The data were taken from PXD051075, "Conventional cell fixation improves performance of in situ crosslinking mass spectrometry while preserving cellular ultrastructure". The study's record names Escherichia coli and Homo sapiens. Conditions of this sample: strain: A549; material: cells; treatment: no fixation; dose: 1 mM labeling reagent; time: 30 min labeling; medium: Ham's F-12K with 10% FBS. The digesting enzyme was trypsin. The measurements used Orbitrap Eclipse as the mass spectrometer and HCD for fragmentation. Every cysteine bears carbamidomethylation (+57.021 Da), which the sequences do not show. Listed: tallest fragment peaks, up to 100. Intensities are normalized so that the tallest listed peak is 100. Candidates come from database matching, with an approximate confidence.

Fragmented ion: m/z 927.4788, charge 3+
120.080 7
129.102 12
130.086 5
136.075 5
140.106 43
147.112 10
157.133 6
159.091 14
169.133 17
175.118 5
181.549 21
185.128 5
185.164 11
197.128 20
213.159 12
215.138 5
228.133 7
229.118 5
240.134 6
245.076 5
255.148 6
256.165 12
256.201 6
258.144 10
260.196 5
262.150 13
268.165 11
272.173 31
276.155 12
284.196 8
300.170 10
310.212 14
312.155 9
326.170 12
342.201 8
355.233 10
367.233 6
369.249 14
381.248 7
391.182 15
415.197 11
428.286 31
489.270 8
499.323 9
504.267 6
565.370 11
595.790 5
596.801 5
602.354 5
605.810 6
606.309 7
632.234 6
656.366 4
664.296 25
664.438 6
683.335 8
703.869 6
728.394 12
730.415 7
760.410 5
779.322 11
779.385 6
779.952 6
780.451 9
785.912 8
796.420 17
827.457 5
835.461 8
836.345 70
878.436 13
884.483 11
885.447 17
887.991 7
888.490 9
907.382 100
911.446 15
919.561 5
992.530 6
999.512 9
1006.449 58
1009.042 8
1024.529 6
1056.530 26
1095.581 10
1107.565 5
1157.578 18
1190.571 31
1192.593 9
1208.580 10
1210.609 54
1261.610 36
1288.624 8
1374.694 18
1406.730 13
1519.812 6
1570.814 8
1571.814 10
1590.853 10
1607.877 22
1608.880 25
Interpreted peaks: 147.112 [y1]; 276.155 [y2]; 391.182 [y3]; 504.267 [y4]; 664.296 [y5]; 779.322 [y6]; 836.345 [y7]; 907.382 [y8]; 1006.449 [y9]; 1190.571 [y10]; 595.790 [y10²⁺]; 1261.610 [y11]; 1374.694 [y12]; 1570.814 [y14]; 785.912 [y14²⁺]; 300.170 [b2]; 415.197 [b3]; 885.447 [b7]; 1095.581 [b9]; 1210.609 [b10]; 605.810 [b10²⁺]; 1406.730 [b12]; 703.869 [b12²⁺]; 1519.812 [b13]; 760.410 [b13²⁺]; 1590.853 [b14]; 887.991 [b15²⁺]; 129.102 [y1-H2O]; 130.086 [y1-NH3]; 258.144 [y2-H2O]; 1192.593 [b10-H2O]; 596.801 [b10-H2O²⁺]; 272.173 [a2]; 157.133 [int. LA-CO]; 169.133 [int. PV-CO]; 185.128 [int. LA]; 185.164 [int. VL-CO]; 197.128 [int. PV]; 213.159 [int. VL]; 228.133 [int. VAG]; 229.118 [int. LD]; 245.076 [int. DE]; 256.165 [int. AK(prop)]; 256.201 [int. K(prop)V-CO]; 284.196 [int. K(prop)V]; 310.212 [int. PVL]; 312.155 [int. DPV]; 326.170 [int. PLD]; 342.201 [int. LDL]; 355.233 [int. AK(prop)V]; 369.249 [int. LAK(prop)]; 381.248 [int. PVLA]; 565.370 [int. PVLAK(prop)]; 664.438 [int. PVLAK(prop)V]; 159.091 [immonium W]; 606.309 [b10²⁺ iso1]; 888.490 [b15²⁺ iso1]; 1571.814 [y14 iso1]
ID: WLDLKDNPLDPVLAK(prop)VAGDCLDEK
Reliability: 90%
PTMs: propionylation on K15
Chemical formula: C124H198N30O40S
Monoisotopic mass: 2779.4102 Da
Precursor mass error: +1.6 ppm
Bonds covered: 17 of 23
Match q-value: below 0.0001
Protein: Leucine-rich repeat-containing protein 59 (LRRC59, Q96AG4)
Location: 112-135
Taxon: Homo sapiens
Observed mass: 2779.415 Da